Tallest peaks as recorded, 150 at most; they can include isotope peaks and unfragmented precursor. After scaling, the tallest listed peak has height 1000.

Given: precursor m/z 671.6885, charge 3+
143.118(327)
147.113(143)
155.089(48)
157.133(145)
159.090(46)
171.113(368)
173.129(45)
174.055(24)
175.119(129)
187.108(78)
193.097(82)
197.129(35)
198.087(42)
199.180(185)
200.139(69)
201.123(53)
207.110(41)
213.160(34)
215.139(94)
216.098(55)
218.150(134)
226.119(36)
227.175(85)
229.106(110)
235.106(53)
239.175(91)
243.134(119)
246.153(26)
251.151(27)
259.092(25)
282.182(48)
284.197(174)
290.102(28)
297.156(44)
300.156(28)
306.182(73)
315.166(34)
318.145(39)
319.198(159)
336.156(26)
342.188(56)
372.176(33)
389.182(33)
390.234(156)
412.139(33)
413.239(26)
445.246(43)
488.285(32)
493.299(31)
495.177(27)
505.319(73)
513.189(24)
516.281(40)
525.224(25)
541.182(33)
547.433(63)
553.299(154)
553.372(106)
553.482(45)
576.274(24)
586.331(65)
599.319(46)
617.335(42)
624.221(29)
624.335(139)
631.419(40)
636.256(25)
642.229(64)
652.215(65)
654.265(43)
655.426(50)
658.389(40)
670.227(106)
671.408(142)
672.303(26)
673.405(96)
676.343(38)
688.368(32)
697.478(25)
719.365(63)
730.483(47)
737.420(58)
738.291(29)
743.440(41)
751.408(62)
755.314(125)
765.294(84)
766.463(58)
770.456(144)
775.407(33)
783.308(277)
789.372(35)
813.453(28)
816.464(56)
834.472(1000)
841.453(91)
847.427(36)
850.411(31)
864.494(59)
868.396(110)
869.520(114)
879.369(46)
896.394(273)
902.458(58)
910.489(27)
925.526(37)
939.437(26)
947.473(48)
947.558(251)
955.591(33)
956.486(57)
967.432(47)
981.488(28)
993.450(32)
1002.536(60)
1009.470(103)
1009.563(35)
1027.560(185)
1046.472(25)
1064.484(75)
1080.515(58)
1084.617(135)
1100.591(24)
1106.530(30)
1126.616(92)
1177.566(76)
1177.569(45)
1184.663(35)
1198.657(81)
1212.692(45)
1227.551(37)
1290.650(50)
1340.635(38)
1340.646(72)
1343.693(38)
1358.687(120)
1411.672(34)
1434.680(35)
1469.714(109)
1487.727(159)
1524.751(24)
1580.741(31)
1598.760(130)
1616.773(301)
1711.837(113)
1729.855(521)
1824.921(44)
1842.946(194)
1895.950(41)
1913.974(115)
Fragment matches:
147.113	y1
218.150	y2
319.198	y3
390.234	y4
553.299	y5
624.335	y6
737.420	y7
834.472	y8
947.558	y9
1084.617	y10
1198.657	y11
1358.687	y12
1487.727	y13
1616.773	y14
1729.855	y15
1842.946	y16
1913.974	y17
171.113	b2
284.197	b3
200.139	y2-H2O
201.123	y2-NH3
187.108	y4-NH3 2+
816.464	y8-H2O
1469.714	y13-H2O
1598.760	y14-H2O
1711.837	y15-H2O
1824.921	y16-H2O
143.118	a2
199.180	internal IL-CO
215.139	internal LE-CO
227.175	internal IL
235.106	internal AY
243.134	internal LE
251.151	internal HL
259.092	internal EE
282.182	internal PLA
318.145	internal YAT-H2O
336.156	internal YAT
372.176	internal LEE
412.139	internal C[Carbamidomethyl]NH
445.246	internal PLAY
516.281	internal PLAYA
525.224	internal C[Carbamidomethyl]NHL
541.182	internal EC[Carbamidomethyl]NH
Best candidate: VAILEEC[Carbamidomethyl]NHLPLAYATAK [99%]
Modifications: carbamidomethylation on C7
Formula: C90H145N23O27S
Calculated monoisotopic mass: 2012.0401 Da
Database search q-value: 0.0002
From protein: Coatomer subunit alpha (LOC112283206, A9SK16)
Protein positions: 749-766
Precursor neutral mass: 2012.044 Da
Residues the ladder does not order: none

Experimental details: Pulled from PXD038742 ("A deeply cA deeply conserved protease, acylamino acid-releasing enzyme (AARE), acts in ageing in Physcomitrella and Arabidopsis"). Recorded for this sample: organism: Physcomitrella patens. The peptides result from digestion with trypsin. MS used: Q Exactive.